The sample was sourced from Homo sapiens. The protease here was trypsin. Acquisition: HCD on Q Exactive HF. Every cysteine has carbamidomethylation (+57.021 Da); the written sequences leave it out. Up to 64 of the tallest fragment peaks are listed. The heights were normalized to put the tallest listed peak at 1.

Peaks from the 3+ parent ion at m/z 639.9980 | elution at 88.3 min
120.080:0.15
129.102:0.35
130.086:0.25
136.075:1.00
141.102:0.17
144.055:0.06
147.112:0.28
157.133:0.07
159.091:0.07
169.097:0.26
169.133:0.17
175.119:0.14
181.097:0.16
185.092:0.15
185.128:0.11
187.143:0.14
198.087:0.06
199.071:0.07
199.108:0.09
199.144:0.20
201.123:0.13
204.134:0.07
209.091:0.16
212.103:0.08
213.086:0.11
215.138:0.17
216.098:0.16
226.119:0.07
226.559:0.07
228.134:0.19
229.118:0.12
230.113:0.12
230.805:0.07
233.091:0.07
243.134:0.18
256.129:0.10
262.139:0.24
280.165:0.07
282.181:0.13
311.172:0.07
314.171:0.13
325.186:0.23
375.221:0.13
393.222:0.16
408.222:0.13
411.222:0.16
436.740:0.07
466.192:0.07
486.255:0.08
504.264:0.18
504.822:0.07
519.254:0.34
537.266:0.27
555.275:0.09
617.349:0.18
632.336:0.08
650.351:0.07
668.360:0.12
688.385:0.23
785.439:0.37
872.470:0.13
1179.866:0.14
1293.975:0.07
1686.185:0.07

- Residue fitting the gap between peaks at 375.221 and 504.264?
  Difference 129.043, in line with glutamate (E) (residue mass 129.043).

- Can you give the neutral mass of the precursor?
  1916.972 Da = 3 × (m/z − 1.00728).

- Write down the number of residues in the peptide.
  It contains 17 residues.

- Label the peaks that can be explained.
  129.10 is y1-H2O, 130.09 is y1-NH3, 136.08 is imm(Y), 141.10 is internal-PA-CO, 147.11 is y1, 157.13 is internal-AL-CO, 169.10 is internal-PA, 185.09 is internal-SP, 185.13 is internal-AL, 187.14 is internal-TL-CO, 198.09 is internal-SQ-H2O, 199.11 is a2, 201.12 is internal-LD-CO, 209.09 is b2-H2O, 212.10 is internal-QT-H2O, 215.14 is internal-TL, 216.10 is internal-SQ, 228.13 is internal-VQ, 229.12 is internal-LD, 230.11 is internal-QT, 243.13 is internal-LE, 256.13 is internal-SPA, 262.14 is y2, 282.18 is internal-PAL, 314.17 is internal-ALE, 325.19 is internal-PVQ, 375.22 is y3, 393.22 is y7++, 411.22 is internal-PALE, 436.74 is y8++, 466.19 is internal-YSQS, 486.26 is y4-H2O, 504.26 is y4, 537.27 is b5-H2O, 555.28 is b5, 617.35 is y5, 650.35 is b6-H2O, 668.36 is b6, 688.39 is y6, 785.44 is y7, 872.47 is y8

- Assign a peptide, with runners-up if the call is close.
  EPVQTLYSQSPALELDK
Assignment confidence: high, 99%

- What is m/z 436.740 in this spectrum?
  You are looking at y8++ at m/z 436.740, which corresponds to the last 8 residues (SPALELDK), charge 2+.

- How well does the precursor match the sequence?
  A theoretical m/z of 639.9983 puts the error at -0.5 ppm.

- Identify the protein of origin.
  Nuclear receptor-binding protein (NRBP1, Q9UHY1), residues 376 to 392.

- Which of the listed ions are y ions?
  y1, y2, y3, y4, y5, y6, y7 and y8.